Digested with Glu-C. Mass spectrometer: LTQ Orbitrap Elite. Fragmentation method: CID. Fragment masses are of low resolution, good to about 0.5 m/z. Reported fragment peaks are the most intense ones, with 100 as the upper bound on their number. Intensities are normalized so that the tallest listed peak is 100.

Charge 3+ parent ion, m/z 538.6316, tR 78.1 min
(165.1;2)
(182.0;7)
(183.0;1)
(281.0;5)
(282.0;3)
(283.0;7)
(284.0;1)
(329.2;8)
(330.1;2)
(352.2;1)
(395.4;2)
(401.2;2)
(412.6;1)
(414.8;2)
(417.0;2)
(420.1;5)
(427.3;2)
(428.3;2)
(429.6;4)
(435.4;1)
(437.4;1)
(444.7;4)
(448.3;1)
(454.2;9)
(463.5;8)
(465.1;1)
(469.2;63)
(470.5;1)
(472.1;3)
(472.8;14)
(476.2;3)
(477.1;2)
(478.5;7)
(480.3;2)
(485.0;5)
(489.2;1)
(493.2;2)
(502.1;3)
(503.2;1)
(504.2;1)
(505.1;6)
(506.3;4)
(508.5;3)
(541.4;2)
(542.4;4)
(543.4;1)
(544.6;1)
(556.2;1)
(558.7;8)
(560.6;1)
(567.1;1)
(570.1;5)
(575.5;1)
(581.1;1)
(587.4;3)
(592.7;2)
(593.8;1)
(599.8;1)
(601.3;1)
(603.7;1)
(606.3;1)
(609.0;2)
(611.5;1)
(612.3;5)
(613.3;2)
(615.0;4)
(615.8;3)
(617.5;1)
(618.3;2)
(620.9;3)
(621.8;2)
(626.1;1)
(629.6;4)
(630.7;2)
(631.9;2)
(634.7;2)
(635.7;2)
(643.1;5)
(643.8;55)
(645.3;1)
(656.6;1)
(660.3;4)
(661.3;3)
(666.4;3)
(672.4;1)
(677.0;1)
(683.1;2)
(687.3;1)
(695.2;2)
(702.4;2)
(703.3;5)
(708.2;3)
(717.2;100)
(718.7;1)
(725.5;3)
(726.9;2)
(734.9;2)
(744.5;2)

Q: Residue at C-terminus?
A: Tyrosine, symbol Y.

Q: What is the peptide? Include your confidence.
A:
1. ARAKDAGGKILGFFY	0.99

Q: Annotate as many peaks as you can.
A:
717.2  b_14²⁺
643.8  b_13²⁺
472.8  y_8²⁺
329.2  y_2
182.0  y_1
542.4  b_5
543.4  b_5 isotope

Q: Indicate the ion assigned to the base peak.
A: It is b_14²⁺ at m/z 717.2: the first 14 residues (ARAKDAGGKILGFF), charge 2+.

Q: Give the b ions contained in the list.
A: b5, b13 and b14.

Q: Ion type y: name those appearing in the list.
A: y1, y2 and y8.

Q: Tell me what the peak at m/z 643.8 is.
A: Assignment for m/z 643.8: b_13²⁺, i.e. the first 13 residues (ARAKDAGGKILGF), charge 2+.